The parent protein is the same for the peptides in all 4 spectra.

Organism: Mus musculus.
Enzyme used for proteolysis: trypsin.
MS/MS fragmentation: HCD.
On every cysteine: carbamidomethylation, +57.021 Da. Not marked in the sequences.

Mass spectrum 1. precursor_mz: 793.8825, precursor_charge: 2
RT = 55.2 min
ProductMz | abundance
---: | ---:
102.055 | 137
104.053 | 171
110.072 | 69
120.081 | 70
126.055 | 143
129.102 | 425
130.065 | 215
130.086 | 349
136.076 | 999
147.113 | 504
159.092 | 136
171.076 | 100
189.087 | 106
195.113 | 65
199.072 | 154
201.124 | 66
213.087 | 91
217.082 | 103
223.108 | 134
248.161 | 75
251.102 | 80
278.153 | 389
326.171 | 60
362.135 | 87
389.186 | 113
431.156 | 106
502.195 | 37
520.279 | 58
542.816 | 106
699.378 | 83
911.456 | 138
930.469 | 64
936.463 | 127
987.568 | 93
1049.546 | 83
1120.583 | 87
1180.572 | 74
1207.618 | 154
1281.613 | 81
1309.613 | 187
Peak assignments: 147.113 = y1 +K; 278.153 = y2 +M; 520.279 = y4 +LE; 936.463 = y7 +MRE; 1049.546 = y8 +L; 1120.583 = y9 +A; 1207.618 = y10 +S; 217.082 = b2 +ES; 1180.572 = b10; 1309.613 = b11 +E; 129.102 = y1-H2O; 130.086 = y1-NH3; 389.186 = y3-H2O; 199.072 = b2-H2O; 362.135 = b3-H2O; 102.055 = a1; 189.087 = a2; 1281.613 = a11; 223.108 = internal-SY-CO; 251.102 = internal-SY; 104.053 = imm(M); 136.076 = imm(Y)
Match: ESYSALMRELEMK (confident, 99%)

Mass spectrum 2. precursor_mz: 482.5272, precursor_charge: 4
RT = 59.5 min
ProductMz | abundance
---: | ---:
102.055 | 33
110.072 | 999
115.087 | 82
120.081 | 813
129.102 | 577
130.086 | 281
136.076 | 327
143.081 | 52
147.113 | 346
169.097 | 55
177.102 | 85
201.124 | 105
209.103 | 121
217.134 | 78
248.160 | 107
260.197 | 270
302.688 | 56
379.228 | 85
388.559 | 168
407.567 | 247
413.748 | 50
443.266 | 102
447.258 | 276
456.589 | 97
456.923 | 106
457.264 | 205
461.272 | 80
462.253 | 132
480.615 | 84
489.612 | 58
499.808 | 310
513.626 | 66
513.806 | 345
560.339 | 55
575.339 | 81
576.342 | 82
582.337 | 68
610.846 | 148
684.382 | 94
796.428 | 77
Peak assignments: 147.113 = y1 +K; 248.160 = y2 +T; 461.272 = y5 +AAA; 560.339 = y6 +V; 413.748 = b7²⁺; 457.264 = b8²⁺ +S; 513.806 = b9²⁺ +L; 582.337 = b10²⁺ +H; 388.559 = b10³⁺; 610.846 = b11²⁺ +G; 407.567 = b11³⁺; 684.382 = b12²⁺ +F; 456.589 = b12³⁺; 489.612 = b13³⁺ +V; 129.102 = y1-H2O; 130.086 = y1-NH3; 115.087 = internal-AA-CO; 143.081 = internal-AA; 201.124 = internal-SL; 102.055 = imm(E); 110.072 = imm(H); 120.081 = imm(F); 456.923 = b12³⁺ 13C
Match: ARLRSLESLHGFVAAATK (confident, 99%)

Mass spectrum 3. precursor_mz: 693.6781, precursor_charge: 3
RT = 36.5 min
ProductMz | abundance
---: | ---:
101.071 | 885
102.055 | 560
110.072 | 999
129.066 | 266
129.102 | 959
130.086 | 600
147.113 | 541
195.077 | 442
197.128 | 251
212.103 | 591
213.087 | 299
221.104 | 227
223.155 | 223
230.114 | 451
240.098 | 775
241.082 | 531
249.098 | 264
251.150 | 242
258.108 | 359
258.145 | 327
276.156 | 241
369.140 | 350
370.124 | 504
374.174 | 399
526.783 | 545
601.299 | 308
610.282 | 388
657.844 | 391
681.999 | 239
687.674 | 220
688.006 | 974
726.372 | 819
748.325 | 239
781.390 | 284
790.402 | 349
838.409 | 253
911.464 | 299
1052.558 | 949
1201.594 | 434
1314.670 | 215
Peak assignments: 147.113 = y1 +K; 276.156 = y2 +E; 1201.594 = y9; 601.299 = y9²⁺; 1314.670 = y10 +L; 657.844 = y10²⁺; 726.372 = y11²⁺ +H; 790.402 = y12²⁺ +Q; 911.464 = y14²⁺ +EL; 258.108 = b2 +QE; 838.409 = b13²⁺; 129.102 = y1-H2O; 130.086 = y1-NH3; 258.145 = y2-H2O; 781.390 = y12-H2O²⁺; 240.098 = b2-H2O; 241.082 = b2-NH3; 369.140 = b3-H2O; 370.124 = b3-NH3; 610.282 = b5-H2O; 748.325 = b6-NH3; 374.174 = b6-H2O²⁺; 101.071 = a1; 230.114 = a2; 687.674 = prec-H2O³⁺; 688.006 = prec-NH3³⁺; 223.155 = internal-HL-CO; 251.150 = internal-HL; 102.055 = imm(E); 110.072 = imm(H)
Match: QEELQHLEQQRQQQEK (confident, 99%)

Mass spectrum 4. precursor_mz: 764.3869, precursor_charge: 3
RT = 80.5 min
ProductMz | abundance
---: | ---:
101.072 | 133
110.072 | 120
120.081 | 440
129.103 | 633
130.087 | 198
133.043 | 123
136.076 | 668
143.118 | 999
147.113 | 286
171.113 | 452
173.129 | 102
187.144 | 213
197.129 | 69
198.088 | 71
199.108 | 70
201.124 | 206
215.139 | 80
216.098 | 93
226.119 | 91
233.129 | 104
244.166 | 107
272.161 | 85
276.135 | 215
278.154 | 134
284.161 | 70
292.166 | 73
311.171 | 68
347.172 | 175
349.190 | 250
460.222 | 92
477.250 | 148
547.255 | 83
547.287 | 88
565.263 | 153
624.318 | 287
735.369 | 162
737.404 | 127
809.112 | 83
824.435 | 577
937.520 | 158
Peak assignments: 147.113 = y1 +K; 278.154 = y2 +M; 349.190 = y3 +A; 477.250 = y4 +Q; 624.318 = y5 +F; 737.404 = y6 +L; 824.435 = y7 +S; 937.520 = y8 +I; 171.113 = b2 +AV; 272.161 = b3 +T; 735.369 = b7; 129.103 = y1-H2O; 130.087 = y1-NH3; 460.222 = y4-NH3; 311.171 = b4-H2O; 143.118 = a2; 244.166 = a3; 173.129 = internal-VT-CO; 187.144 = internal-TI-CO; 197.129 = internal-TI-H2O; 198.088 = internal-NT-H2O; 201.124 = internal-VT; 215.139 = internal-TI; 216.098 = internal-NT; 276.135 = internal-FQ; 292.166 = internal-YK; 347.172 = internal-FQA; 101.072 = imm(Q); 120.081 = imm(F); 136.076 = imm(Y)
Match: AVTGYKDPYSGNTISLFQAMK (confident, 99%)

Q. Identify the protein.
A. Plectin (Plec, Q9QXS1).